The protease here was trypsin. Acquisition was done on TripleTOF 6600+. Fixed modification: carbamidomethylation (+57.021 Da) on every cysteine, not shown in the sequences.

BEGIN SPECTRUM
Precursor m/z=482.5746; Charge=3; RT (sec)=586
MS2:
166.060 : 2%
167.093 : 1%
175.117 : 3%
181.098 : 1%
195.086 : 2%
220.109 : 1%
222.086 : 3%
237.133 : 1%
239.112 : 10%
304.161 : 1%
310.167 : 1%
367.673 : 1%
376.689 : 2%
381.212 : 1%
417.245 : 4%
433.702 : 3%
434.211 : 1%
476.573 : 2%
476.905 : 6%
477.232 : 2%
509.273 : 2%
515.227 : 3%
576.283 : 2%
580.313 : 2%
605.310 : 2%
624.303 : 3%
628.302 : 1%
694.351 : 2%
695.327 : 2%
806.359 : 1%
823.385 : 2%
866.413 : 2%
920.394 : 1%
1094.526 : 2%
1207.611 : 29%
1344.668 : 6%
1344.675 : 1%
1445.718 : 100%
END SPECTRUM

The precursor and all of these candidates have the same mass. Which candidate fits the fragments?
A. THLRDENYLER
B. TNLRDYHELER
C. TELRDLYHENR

A; THLRDENYLER. Matching b and y ions: 13 for A, 4 for B and 2 for C.

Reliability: near certain, 99%
Identified fragments:
- y1, 175.117
- y2, 304.161
- y3, 417.245
- y4, 580.313
- y5, 694.351
- y6, 823.385
- y8, 1094.526
- y9, 1207.611
- y10, 1344.668
- b2, 239.112
- b6++, 376.689
- b7, 866.413
- b7++, 433.702
- y6-NH3, 806.359
- y7-H2O, 920.394
- b5-H2O, 605.310
- prec-H2O+++, 476.573
- prec-NH3+++, 476.905
- prec, 1445.718